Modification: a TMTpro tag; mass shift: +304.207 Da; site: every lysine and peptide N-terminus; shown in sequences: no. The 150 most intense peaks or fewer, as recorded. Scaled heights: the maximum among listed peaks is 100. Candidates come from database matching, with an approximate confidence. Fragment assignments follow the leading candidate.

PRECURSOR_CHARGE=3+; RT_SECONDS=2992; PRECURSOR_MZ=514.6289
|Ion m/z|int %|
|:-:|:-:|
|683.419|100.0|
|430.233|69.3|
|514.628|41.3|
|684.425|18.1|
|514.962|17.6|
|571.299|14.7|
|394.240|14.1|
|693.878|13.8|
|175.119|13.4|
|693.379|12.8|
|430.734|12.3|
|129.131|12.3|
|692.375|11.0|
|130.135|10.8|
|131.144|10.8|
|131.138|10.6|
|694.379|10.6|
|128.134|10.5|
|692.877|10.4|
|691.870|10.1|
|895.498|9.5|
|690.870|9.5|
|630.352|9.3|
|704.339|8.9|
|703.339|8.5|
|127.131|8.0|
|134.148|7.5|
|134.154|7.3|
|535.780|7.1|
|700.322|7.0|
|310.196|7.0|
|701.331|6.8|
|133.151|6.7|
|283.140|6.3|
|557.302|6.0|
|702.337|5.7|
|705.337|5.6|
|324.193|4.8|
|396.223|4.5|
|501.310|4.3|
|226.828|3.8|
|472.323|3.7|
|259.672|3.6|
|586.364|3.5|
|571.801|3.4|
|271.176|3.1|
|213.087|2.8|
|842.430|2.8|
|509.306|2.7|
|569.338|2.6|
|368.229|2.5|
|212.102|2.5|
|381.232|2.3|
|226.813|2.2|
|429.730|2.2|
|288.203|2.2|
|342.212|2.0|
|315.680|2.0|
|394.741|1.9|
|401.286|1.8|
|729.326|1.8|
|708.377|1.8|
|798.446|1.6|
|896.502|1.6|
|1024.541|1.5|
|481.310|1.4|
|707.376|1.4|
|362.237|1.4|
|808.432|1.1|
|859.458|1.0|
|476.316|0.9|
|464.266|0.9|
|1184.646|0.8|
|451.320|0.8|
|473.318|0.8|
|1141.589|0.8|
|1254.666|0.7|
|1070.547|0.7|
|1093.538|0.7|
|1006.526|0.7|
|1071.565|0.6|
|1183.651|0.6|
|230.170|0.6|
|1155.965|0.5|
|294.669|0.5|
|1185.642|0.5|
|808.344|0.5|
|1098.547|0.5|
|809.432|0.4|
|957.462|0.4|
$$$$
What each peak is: 175.119 y1, 288.203 y2, 401.286 y3, 472.323 y4, 586.364 y5, 683.419 y6, 342.212 y6++, 798.446 y7, 895.498 y8, 1024.541 y9, 362.237 b1, 259.672 b2++, 324.193 b3++, 859.458 b5, 430.233 b5++, 1070.547 b7, 535.780 b7++, 1141.589 b8, 571.299 b8++, 1254.666 b9, 271.176 y2-NH3, 569.338 y5-NH3, 1006.526 y9-H2O, 501.310 b2-NH3, 630.352 b3-NH3, 315.680 b3-NH3++, 842.430 b5-NH3, 514.628 p+++, 212.102 internal PN, 213.087 internal PD, 283.140 internal PNA, 396.223 internal PNAL, 509.306 internal PNALL, 127.131 reporter ion, 128.134 reporter ion, 129.131 reporter ion, 130.135 reporter ion, 131.138 reporter ion, 131.144 reporter ion, 133.151 reporter ion, 134.148 reporter ion, 134.154 reporter ion, 430.734 b5++ iso1, 514.962 p+++ iso1, 571.801 b8++ iso1, 684.425 y6 iso1, 896.502 y8 iso1
Best hit: GREPDPNALLR
Match confidence: firm
Mods: only the fixed ones; Theoretical neutral mass: 1540.8646 Da; Intensity explained: 72%; Cleavages seen: 10 of 10; Taxon: Bdellovibrio bacteriovorus; Precursor neutral mass: 1540.865 Da

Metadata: The sample under study is from Bdellovibrio bacteriovorus HD100. Digested with trypsin. The spectra were recorded on Orbitrap Fusion Lumos.